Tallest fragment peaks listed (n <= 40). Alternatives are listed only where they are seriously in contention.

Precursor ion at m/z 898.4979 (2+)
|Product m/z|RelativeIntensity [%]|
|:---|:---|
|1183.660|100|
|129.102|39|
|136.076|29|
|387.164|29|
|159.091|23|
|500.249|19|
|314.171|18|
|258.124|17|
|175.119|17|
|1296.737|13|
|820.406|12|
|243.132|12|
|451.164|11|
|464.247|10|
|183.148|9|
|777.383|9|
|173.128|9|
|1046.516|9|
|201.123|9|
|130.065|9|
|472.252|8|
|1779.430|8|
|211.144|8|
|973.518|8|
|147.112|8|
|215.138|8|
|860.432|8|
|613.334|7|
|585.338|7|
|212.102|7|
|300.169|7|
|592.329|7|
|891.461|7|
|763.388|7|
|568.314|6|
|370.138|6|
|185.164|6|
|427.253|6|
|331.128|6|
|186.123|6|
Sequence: WAELLPLLQQCQVVR
Probability: 99%
Error: -0.1 ppm | Bond coverage: 7 of 14 | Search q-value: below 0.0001 | Protein: Ribonuclease inhibitor (RNH1, P13489) | Organism: Homo sapiens | Observed mass: 1794.981 Da | Order not fixed by the main ion series: W1-A2, P6-L7, Q9-V14
Interpreted peaks:
m/z 159.091: imm W
m/z 175.119: y1
m/z 183.148: int. LP-CO
m/z 211.144: int. LP
m/z 215.138: int. EL-CO
m/z 243.132: int. EL
m/z 258.124: b2
m/z 314.171: int. AEL
m/z 387.164: b3
m/z 427.253: int. AELL
m/z 472.252: a4
m/z 500.249: b4
m/z 585.338: a5
m/z 592.329: y10++
m/z 613.334: b5
m/z 860.432: y7
m/z 973.518: y8
m/z 1183.660: y10
m/z 1296.737: y11

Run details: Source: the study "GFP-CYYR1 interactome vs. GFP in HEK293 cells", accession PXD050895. Sample species: Homo sapiens. Recorded for this sample: strain: HEK293; material: cell lysate; extract: GFP-Trap affinity pull-down. Proteins were digested with trypsin. The measurements used Q Exactive HF-X as the mass spectrometer and HCD for fragmentation.